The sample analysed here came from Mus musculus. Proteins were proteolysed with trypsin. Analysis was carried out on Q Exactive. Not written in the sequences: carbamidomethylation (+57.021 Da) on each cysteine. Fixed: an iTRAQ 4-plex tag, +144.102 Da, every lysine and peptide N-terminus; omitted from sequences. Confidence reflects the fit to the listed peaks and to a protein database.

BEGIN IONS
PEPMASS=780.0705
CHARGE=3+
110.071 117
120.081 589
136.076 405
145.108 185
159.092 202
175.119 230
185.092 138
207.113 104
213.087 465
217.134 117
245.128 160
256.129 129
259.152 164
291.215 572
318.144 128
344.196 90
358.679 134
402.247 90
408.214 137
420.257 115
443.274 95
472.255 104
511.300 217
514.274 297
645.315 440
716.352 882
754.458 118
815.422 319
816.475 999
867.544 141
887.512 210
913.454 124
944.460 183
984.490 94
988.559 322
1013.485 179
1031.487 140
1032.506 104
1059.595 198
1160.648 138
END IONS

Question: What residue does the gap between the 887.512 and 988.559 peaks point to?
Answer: The residue mass of threonine (T) is 101.048, which matches the gap of 101.047.

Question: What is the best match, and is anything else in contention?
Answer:
- NPSAMAVESFTATAPFVQIGR | 0.99

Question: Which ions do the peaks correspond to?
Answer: imm F at 120.08, tag ion at 145.11, y1 at 175.12, int. PS at 185.09, int. PF-CO at 217.13, int. PF at 245.13, int. PSA at 256.13, b1 at 259.15, int. PFV at 344.20, int. PFVQ at 472.26, b4 at 514.27, b5 at 645.32, b6 at 716.35, b7 at 815.42, y7 at 816.48, y8 at 887.51, b8 at 944.46, y9 at 988.56, b9-H2O at 1013.49, b9 at 1031.49, y10 at 1059.60, y11 at 1160.65

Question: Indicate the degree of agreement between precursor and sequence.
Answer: The m/z calculates to 780.0709, so the error is -0.5 ppm.

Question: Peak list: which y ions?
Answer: y1, y7, y8, y9, y10 and y11.

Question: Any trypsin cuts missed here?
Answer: Missed cleavages: none.

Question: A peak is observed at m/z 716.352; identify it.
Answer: For m/z 716.352, the assignment is b6: the first 6 residues (NPSAMA), charge 1+.